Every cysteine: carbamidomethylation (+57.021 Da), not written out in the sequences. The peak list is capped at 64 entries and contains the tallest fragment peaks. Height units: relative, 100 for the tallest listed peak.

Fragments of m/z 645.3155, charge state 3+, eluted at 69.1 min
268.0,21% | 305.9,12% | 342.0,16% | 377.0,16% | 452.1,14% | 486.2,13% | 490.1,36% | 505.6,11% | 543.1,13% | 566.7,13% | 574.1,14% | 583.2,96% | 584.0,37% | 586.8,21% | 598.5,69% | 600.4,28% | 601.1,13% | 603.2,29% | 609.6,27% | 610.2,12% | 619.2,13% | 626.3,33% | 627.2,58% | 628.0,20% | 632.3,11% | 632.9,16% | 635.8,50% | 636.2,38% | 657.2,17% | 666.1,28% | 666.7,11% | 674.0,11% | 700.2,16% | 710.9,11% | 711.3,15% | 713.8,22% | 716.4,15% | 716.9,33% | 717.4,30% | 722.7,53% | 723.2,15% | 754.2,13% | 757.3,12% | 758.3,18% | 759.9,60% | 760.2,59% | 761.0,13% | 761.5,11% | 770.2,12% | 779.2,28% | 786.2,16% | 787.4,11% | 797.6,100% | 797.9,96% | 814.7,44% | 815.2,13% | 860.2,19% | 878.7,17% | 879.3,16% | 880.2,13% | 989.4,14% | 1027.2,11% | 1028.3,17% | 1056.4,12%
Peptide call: LHYETGSEDDALLIAMR
Conf.: secure
Chemical formula: C83H132N22O29S
Precursor mass error: -0.2 ppm
Intensity explained: 19%
Bonds covered: 6 of 16
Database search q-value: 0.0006
Order not shown by the fragments: L1-E4, T5-A11, M16-R17
Annotation:
y2	305.9
y3	377.0
y4	490.1
b4	543.1
b10²⁺ or y10²⁺	574.1
y5	603.2
b11²⁺	609.6
b12²⁺	666.1
y6	716.4
b13²⁺	722.7
b14²⁺	779.2
b15²⁺	814.7

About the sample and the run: The sample was prepared from Rhizobium cf. leguminosarum. Sample details: material: whole cell lysate; treatment: sulfoquinovose. Cleavage enzyme: trypsin. The fragmentation method was CID, and the measurements were made on LTQ Orbitrap Elite. Fragment masses are of low resolution, good to about 0.5 m/z.